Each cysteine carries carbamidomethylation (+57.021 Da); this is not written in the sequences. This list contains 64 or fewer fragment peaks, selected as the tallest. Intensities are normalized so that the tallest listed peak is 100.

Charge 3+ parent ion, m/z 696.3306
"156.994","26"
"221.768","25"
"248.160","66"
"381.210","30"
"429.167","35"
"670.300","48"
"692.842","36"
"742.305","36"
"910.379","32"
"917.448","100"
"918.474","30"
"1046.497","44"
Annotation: [(248.160, "y2"), (429.167, "b4-NH3"), (670.300, "int(PEKAED)"), (692.842, "y13(2+)"), (742.305, "b7-H2O"), (910.379, "b9-H2O"), (917.448, "y8"), (1046.497, "y9")]
Proposed peptide: QTTDQEGPAIEPEKAEDTK
Certainty: uncertain, 60%
Neutral mass: 2085.970 Da

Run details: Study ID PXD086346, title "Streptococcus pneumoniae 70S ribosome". Taxon: Streptococcus pneumoniae TIGR4. Cleavage enzyme: trypsin. Data acquired on Q Exactive HF.